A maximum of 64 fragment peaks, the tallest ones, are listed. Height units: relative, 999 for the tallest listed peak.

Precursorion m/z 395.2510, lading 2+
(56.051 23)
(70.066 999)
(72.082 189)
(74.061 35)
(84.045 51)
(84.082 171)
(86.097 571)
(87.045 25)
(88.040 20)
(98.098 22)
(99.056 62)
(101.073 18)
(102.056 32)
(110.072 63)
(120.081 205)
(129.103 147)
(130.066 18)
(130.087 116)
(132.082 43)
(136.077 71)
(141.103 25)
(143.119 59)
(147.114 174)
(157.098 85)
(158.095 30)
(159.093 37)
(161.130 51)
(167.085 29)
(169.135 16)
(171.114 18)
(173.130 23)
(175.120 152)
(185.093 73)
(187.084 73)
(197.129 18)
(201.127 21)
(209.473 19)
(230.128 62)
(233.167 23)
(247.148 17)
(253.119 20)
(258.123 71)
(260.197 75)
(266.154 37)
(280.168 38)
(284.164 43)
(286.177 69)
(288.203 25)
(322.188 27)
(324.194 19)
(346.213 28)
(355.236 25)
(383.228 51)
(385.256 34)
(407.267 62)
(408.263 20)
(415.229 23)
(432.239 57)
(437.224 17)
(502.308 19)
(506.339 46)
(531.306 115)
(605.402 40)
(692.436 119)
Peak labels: 147.114 y1 +K, 260.197 y2 +L, 407.267 y3 +F, 506.339 y4 +V, 605.402 y5 +V, 692.436 y6 +S, 185.093 b2 +PS, 284.164 b3 +V, 383.228 b4 +V, 129.103 y1-H2O, 130.087 y1-NH3, 167.085 b2-H2O, 266.154 b3-H2O, 157.098 a2, 355.236 a4, 286.177 int(SVV), 346.213 int(VVF), 70.066 imm. P, 72.082 imm. V, 84.082 imm. K-NH3, 86.097 imm. L/I, 120.081 imm. F
Call: PSVVFLK
Match probability: 0.99
Elemental formula: C39H64N8O9 | Theoretical neutral mass: 788.4796 Da | Bond coverage: 6 of 6 | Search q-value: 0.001 | Source protein: Bis(5'-adenosyl)-triphosphatase (FHIT, P49789) | Protein positions: 12-18 | Taxon: Homo sapiens | Stretches of unproven order: none

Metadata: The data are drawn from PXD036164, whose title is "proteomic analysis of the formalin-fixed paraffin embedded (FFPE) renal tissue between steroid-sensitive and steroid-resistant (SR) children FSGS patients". Taxon: Homo sapiens. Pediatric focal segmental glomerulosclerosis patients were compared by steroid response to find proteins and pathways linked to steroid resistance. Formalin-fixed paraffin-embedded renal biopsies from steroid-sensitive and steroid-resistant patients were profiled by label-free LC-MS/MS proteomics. enzyme=trypsin. Acquired on Q Exactive HF with HCD.